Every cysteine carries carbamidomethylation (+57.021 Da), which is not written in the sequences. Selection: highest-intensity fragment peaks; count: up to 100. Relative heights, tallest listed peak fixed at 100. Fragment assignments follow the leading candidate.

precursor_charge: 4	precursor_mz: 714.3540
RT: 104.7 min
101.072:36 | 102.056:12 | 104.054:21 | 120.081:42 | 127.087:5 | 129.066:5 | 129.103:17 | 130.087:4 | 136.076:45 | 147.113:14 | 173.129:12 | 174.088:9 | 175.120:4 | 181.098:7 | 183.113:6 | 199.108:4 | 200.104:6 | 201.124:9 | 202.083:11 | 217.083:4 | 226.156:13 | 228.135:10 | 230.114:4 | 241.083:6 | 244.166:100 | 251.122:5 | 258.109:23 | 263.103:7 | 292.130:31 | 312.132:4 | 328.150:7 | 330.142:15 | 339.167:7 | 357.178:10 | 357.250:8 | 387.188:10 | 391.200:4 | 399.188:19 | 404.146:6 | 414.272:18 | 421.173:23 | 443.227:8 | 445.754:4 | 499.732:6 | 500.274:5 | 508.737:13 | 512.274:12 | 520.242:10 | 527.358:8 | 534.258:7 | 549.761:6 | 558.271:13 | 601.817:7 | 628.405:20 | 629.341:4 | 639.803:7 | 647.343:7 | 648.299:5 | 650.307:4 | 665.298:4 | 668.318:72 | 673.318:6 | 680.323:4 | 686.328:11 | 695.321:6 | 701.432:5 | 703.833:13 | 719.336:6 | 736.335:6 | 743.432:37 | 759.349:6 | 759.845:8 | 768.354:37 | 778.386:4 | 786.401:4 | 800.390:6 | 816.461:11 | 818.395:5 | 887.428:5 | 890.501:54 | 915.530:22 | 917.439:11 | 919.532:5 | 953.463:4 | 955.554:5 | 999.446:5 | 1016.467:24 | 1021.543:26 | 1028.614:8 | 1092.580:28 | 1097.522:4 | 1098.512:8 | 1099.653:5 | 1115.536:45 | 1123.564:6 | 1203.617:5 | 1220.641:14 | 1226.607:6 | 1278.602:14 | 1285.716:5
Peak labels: 101.072 [immonium Q], 102.056 [immonium E], 104.054 [immonium M], 120.081 [immonium F], 129.103 [y1-H2O], 130.087 [y1-NH3], 136.076 [immonium Y], 147.113 [y1], 174.088 [a2], 200.104 [internal QA], 202.083 [b2], 217.083 [internal SE], 226.156 [y2-H2O], 228.135 [internal VQ], 230.114 [internal QE-CO], 244.166 [y2], 258.109 [internal QE], 263.103 [internal FD], 292.130 [internal YQ], 312.132 [b3-H2O], 330.142 [b3], 357.178 [internal QLD], 357.250 [y3], 387.188 [internal DTLG], 391.200 [internal VYQ], 414.272 [y4], 421.173 [internal YQE], 443.227 [b4], 445.754 [y8^2], 499.732 [b9-H2O^2], 508.737 [b9^2], 520.242 [internal EVYQ], 527.358 [y5], 549.761 [b10-NH3^2], 558.271 [b10^2], 601.817 [y11-H2O^2], 628.405 [y6], 639.803 [b11^2], 695.321 [b12-NH3^2], 703.833 [b12^2], 743.432 [y7], 759.349 [b13-H2O^2], 759.845 [b13-NH3^2], 768.354 [b13^2], 800.390 [b7], 887.428 [b8], 890.501 [y8], 917.439 [b16^2], 999.446 [b9-NH3], 1016.467 [b9], 1021.543 [y9], 1092.580 [y10], 1097.522 [b10-H2O], 1098.512 [b10-NH3], 1115.536 [b10], 1203.617 [y11-NH3], 1220.641 [y11], 1278.602 [b11]
Top hit: NSQLDKNSEVYQEVQAMFDTLGIPK
ID confidence: 0.99
Could also be: n/a
PTMs: none; Elemental formula: C124H196N32O43S; Calculated mass: 2853.3855 Da; Mass error: +0.5 ppm; Bond coverage: 21 of 24; Protein: Protein FAM98B (FAM98B, Q52LJ0); Residues: 137-161; Species: Homo sapiens; Observed mass: 2853.387 Da

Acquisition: Sample from Homo sapiens. Experimental condition: material: bladder tissue; method: LC-MS/MS, Q Exactive HF. The sample was digested using trypsin. The fragments were produced by HCD.